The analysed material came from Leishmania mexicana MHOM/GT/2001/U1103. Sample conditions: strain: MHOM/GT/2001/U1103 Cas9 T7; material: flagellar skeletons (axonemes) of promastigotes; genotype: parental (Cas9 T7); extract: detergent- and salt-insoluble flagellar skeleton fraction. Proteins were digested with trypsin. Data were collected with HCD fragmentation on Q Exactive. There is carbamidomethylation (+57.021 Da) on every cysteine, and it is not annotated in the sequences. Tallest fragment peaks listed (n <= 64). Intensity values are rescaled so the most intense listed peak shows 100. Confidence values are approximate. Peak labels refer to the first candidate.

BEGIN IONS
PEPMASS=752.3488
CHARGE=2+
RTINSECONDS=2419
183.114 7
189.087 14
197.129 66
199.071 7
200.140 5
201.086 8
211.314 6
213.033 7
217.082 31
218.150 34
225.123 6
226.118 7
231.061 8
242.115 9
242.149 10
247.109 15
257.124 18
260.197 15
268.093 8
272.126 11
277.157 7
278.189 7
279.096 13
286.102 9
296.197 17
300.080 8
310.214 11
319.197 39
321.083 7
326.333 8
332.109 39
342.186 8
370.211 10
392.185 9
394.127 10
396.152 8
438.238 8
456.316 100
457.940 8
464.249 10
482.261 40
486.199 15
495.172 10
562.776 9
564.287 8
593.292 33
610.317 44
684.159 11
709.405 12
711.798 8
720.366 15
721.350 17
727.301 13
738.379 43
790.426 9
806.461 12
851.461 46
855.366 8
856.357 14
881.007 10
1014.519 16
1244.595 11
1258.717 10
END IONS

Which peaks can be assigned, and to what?
mz,ion
200.140,y2-H2O+
218.150,y2+
242.115,b3-H2O+
319.197,y3+
332.109,internal TDD
370.211,internal LQQ
394.127,internal DDY
464.249,y4-H2O+
482.261,y4+
495.172,internal TDDY
593.292,y5-NH3+
610.317,y5+
720.366,y6-H2O+
721.350,y6-NH3+
738.379,y6+
851.461,y7+
1014.519,y8+

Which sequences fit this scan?
ASTDDYLQQYTAK 99%

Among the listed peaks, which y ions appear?
y2, y3, y4, y5, y6, y7 and y8.